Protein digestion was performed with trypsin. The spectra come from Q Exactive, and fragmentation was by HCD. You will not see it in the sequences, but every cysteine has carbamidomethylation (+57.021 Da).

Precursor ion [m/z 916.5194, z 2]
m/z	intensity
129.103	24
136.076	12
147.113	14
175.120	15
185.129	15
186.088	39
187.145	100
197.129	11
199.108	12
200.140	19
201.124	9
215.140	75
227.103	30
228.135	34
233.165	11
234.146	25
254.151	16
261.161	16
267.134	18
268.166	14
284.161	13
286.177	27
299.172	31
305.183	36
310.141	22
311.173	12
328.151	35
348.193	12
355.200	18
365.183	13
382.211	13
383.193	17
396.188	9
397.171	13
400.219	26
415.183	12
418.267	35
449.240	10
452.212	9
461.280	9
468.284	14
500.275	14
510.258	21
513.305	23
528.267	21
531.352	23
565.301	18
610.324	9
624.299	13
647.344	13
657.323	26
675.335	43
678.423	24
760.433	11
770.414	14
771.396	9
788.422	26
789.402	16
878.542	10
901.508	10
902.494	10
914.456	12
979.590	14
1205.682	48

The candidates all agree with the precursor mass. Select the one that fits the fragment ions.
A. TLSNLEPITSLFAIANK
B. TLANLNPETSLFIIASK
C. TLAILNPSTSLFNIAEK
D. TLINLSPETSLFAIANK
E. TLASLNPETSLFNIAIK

Choice B (TLANLNPETSLFIIASK). Count of matched b and y ions: 3 for A, 13 for B, 3 for C, 3 for D and 3 for E.

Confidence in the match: very high
Fragment matches: a2 at 187.15; b2 at 215.14; y11 at 1205.68; PETSLF internal at 675.34; AN internal at 186.09; y3 at 305.18; y4 at 418.27; PET internal at 328.15; NL internal at 228.14; LAN internal at 299.17; PE internal at 227.10; b3 at 286.18; b4 at 400.22; y2 at 234.15; y1-18 at 129.10; y6 at 678.42; b5 at 513.31; y5 at 531.35; PET-18 internal at 310.14; PETSL internal at 528.27; NL-28 internal at 200.14; b4-17 at 383.19; LF internal at 261.16; LA internal at 185.13; y1 at 147.11; y9 at 979.59; b3-18 at 268.17; b4-18 at 382.21; PE-28 internal at 199.11; SLF internal at 348.19; PETS internal at 415.18; LF-28 internal at 233.17; b2-18 at 197.13; y8 at 878.54; TSLF internal at 449.24; SLFI internal at 461.28; SL internal at 201.12; b6-17 at 610.32